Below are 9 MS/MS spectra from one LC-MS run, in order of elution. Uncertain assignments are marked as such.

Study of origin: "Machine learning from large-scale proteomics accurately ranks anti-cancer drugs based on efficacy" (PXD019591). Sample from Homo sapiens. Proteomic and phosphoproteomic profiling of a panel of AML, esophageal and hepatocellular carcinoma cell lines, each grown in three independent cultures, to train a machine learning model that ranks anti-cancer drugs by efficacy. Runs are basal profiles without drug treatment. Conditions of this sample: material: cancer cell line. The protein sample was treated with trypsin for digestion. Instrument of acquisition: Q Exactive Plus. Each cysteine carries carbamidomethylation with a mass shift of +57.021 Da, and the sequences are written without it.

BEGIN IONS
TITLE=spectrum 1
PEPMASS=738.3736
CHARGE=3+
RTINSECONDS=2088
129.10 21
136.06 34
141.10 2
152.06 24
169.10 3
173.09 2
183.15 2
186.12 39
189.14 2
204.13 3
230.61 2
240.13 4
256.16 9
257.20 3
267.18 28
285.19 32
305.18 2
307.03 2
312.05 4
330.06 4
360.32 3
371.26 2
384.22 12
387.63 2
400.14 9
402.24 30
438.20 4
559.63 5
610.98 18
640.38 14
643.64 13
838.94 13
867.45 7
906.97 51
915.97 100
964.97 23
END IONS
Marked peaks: y19-H3PO4²⁺ 915.97 | b2 186.12 | b3 285.19 | y4 402.24 | b3-H2O 267.18 | y19²⁺ 964.97 | y1-H2O 129.10 | y19³⁺ 643.64 | y17-H3PO4²⁺ 838.94 | y4-H2O 384.22 | y18-H3PO4²⁺ 867.45 | int PGPGE 438.20 | y2 204.13 | b2-NH3 169.10 | a3 257.20 | y3 305.18
Interpretation: GKVPGPGEGQQRPSS(+79.97)VGLPTGK - possible; or GKVPGPGEGQQRPS(+79.97)SVGLPTGK - unlikely
Positional isomers that this scan does not fully resolve.
Neutral mass: 2212.099 Da

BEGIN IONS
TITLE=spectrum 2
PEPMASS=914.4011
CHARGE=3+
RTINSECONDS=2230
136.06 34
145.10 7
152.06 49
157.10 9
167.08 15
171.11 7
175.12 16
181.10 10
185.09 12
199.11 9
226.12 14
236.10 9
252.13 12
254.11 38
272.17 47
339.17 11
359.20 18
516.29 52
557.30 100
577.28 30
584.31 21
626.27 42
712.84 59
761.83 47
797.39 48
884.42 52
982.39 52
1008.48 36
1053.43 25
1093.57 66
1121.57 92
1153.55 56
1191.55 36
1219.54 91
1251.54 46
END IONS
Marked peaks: y5 557.30 | b12-H3PO4 1121.57 | b12 1219.54 | y16-H3PO4²⁺ 712.84 | y13-H3PO4 1153.55 | y10-H3PO4 884.42 | y10 982.39 | y9-H3PO4 797.39 | y2 272.17 | y16²⁺ 761.83 | y13 1251.54 | y13²⁺ 626.27 | a12 1191.55 | b11-H3PO4 1008.48 | y13-H3PO4²⁺ 577.28 | y11 1053.43 | b6 584.31 | y3 359.20 | y1 175.12 | int SP-H2O 167.08 | b3-H2O 226.12 | int SP 185.09 | int PT-H2O 181.10 | int SP-CO 157.10 | int PT 199.11 | a2 145.10 | int PT-CO 171.11
Interpretation: ATASPRPSS(+79.97)GNIPSSPTASGGGS(+79.97)PTSPR - possible; or ATASPRPS(+79.97)SGNIPSSPTASGGGS(+79.97)PTSPR - possible; or ATAS(+79.97)PRPSSGNIPSSPTASGGGS(+79.97)PTSPR - unlikely
Positional isomers that this scan does not fully resolve.
Neutral mass: 2740.181 Da

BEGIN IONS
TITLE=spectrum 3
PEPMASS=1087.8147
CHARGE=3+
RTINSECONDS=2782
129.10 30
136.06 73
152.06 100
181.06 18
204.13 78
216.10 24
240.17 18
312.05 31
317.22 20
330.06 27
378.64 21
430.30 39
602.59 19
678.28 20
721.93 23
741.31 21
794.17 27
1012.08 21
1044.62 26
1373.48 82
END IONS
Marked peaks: b13 1373.48 | y2 204.13 | y4 430.30 | y1-H2O 129.10 | b2 216.10 | y3 317.22
Interpretation: SQQS(+79.97)SGRTSGSDDPGICSNTDSTQAQVLLGK - unlikely; or SQQSS(+79.97)GRTSGSDDPGICSNTDSTQAQVLLGK - unlikely; or SQQSSGRTSGS(+79.97)DDPGICSNTDSTQAQVLLGK - unlikely; or SQQSSGRTS(+79.97)GSDDPGICSNTDSTQAQVLLGK - unlikely
Positional isomers that this scan does not fully resolve.
Neutral mass: 3260.422 Da

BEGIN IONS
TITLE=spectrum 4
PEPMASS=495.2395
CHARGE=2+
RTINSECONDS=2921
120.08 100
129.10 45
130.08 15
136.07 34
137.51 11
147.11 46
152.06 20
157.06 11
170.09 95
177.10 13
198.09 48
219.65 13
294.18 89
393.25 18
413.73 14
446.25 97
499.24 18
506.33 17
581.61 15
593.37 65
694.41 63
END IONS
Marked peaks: immonium F 120.08 | parent-H3PO4²⁺ 446.25 | y2 294.18 | y5 593.37 | y6 694.41 | b3-H3PO4 198.09 | y1 147.11 | y1-H2O 129.10 | y3 393.25 | y4 506.33 | y1-NH3 130.08
Interpretation: GS(+79.97)ATSLVFK - confident
Explained intensity: 71%; Neutral mass: 988.464 Da

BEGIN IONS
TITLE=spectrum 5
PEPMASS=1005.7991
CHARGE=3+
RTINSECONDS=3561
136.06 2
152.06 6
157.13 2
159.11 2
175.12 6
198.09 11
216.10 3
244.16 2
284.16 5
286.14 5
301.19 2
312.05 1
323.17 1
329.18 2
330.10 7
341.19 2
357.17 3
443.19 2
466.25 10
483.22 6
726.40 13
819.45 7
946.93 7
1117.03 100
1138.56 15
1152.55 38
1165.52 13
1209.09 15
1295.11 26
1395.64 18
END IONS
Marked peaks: y20-H3PO4²⁺ 1117.03 | y21-H3PO4²⁺ 1152.55 | y24-H3PO4²⁺ 1295.11 | y12 1395.64 | y22-H3PO4²⁺ 1209.09 | y10 1138.56 | y6 726.40 | b3-H2O 198.09 | y4 466.25 | y17-H3PO4²⁺ 946.93 | y1 175.12 | b6-H2O 483.22 | int LGD 286.14 | b3 216.10 | int ALGD 357.17 | b4 329.18
Interpretation: GSALGDLAPSRPPSFS(+79.97)PCPAEDLFPGHR - likely; or GSALGDLAPSRPPS(+79.97)FSPCPAEDLFPGHR - unlikely
Positional isomers that this scan does not fully resolve.
Neutral mass: 3014.375 Da

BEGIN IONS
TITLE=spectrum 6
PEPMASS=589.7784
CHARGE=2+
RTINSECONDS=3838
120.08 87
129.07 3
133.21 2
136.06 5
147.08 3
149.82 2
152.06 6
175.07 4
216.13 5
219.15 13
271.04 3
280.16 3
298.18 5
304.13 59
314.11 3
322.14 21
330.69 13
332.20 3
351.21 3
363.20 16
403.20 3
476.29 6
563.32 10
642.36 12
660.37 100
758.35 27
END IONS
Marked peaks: y6-H3PO4 660.37 | immonium F 120.08 | b3-H2O 304.13 | y6 758.35 | b3 322.14 | y3-H3PO4 363.20 | y6-H3PO4²⁺ 330.69 | y5-H3PO4 563.32 | y4-H3PO4 476.29 | y2-H3PO4 216.13 | int PSL 298.18 | b2 175.07 | b4-H2O 403.20 | a2 147.08 | y2 314.11 | int PSL-H2O 280.16
Interpretation: SSFVPSLFS(+79.97)K - confident
Explained intensity: 88%; Neutral mass: 1177.542 Da

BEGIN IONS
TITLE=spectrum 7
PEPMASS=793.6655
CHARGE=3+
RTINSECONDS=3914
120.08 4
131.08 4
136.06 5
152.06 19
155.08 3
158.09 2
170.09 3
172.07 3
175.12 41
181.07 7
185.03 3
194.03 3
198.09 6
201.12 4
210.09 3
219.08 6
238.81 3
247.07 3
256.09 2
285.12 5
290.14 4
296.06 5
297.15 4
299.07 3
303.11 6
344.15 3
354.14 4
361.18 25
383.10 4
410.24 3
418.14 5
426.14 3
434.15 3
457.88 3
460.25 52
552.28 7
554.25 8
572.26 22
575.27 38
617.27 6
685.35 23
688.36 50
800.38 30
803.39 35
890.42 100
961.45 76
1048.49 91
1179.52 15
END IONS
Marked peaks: y8 890.42 | y10 1048.49 | y9 961.45 | y4 460.25 | y6 688.36 | y1 175.12 | y5 575.27 | y7 803.39 | b8-H3PO4 800.38 | y3 361.18 | b7-H3PO4 685.35 | b6-H3PO4 572.26 | y11 1179.52 | b2-H3PO4 198.09 | int MGN 303.11 | int MS 219.08 | b2 296.06 | b3-H3PO4 285.12 | int SL 201.12 | y2 290.14 | b3 383.10 | int MGNM 434.15 | y3-NH3 344.15 | int DM 247.07 | int GN 172.07 | y1-NH3 158.09
Interpretation: S(+79.97)QSSSLLDMGNMSASDLDVADR - confident
Explained intensity: 86%; Neutral mass: 2377.975 Da

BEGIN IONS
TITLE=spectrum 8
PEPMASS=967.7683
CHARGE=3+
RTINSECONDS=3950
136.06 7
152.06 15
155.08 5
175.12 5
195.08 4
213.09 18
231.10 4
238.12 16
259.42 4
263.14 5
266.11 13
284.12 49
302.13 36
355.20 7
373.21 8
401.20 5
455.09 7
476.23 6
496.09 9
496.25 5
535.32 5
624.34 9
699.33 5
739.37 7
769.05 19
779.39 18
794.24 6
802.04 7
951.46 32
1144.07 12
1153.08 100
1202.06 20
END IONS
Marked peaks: b3-H2O 284.12 | b3 302.13 | y8 951.46 | y22-H3PO4²⁺ 1202.06 | b2-H2O 213.09 | y5 624.34 | a4 373.21 | y6 739.37 | y8²⁺ 476.23 | b4 401.20 | y4 496.25 | y1 175.12 | int PG 155.08 | int PGPLGI 535.32 | b2 231.10
Interpretation: ETAVPGPLGIEDIS(+79.97)PNLS(+79.97)PDDKSFSR - probable
Explained intensity: 46%; Neutral mass: 2900.283 Da

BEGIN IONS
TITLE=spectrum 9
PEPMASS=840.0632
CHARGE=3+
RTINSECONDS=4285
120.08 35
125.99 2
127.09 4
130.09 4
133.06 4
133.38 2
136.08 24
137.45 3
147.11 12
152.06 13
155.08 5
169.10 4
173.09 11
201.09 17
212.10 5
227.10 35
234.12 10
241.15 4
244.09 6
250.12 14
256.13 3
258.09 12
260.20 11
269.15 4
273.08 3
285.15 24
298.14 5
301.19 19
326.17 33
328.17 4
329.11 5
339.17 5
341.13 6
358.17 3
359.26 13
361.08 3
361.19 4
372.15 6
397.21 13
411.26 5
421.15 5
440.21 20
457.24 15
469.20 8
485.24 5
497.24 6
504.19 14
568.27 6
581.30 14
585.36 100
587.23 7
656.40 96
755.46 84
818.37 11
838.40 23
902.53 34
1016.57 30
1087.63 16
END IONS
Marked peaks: y5 585.36 | y6 656.40 | y7 755.46 | immonium F 120.08 | int PE 227.10 | y8 902.53 | int PEV 326.17 | y9 1016.57 | immonium Y 136.08 | int NGL 285.15 | b2 201.09 | a5 457.24 | b6-NH3 581.30 | y3 359.26 | int VAPE 397.21 | int PC 258.09 | y1 147.11 | y2 260.20 | a2 173.09 | int EN 244.09 | b4 372.15 | int APE 298.14 | b5 485.24 | int PCY 421.15 | int AP 169.10 | int NFV 361.19 | y1-NH3 130.09
Interpretation: AENGLLMT(+79.97)PCYTANFVAPEVLK - likely; or AENGLLMTPCY(+79.97)TANFVAPEVLK - unlikely; or AENGLLMTPCYT(+79.97)ANFVAPEVLK - unlikely
Positional isomers that this scan does not fully resolve.
Neutral mass: 2517.168 Da